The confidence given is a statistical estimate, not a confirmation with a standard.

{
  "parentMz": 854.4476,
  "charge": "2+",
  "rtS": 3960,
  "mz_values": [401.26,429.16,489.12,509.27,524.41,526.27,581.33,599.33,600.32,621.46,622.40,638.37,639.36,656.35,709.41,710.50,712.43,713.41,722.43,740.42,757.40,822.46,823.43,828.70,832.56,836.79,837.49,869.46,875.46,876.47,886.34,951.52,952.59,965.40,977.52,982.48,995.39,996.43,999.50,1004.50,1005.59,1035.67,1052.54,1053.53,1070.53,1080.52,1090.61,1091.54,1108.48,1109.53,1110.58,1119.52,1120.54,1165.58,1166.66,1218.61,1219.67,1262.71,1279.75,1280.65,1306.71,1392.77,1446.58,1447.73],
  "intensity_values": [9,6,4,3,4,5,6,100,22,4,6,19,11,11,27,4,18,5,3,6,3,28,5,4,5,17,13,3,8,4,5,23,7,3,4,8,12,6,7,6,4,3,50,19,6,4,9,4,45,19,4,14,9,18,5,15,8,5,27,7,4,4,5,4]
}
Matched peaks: 401.26 a4; 429.16 b4; 524.41 y4; 526.27 b5-NH3; 638.37 y5 or b6-H2O; 656.35 b6; 709.41 y6; 710.50 y6 isotope; 740.42 b7-NH3; 757.40 b7; 822.46 y7; 823.43 y7 isotope; 869.46 b8-NH3; 886.34 b8; 951.52 y8; 952.59 y8 isotope; 982.48 b9-NH3; 999.50 b9; 1052.54 y9; 1070.53 b10; 1165.58 y10; 1262.71 y11-NH3; 1279.75 y11; 1280.65 y11 isotope; 1392.77 y12
Best hit: SNNLNLTEIANTLYK (prob. 99%)
Elemental formula: C74H122N20O26; Calculated monoisotopic mass: 1706.8839 Da; Matched intensity: 40%; Bonds covered: 9 of 14; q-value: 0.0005

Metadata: Enzyme used for proteolysis: trypsin. The fragmentation method was CID, and the measurements were made on LTQ Orbitrap Velos. The fragment scans are low resolution (about ±0.5 m/z).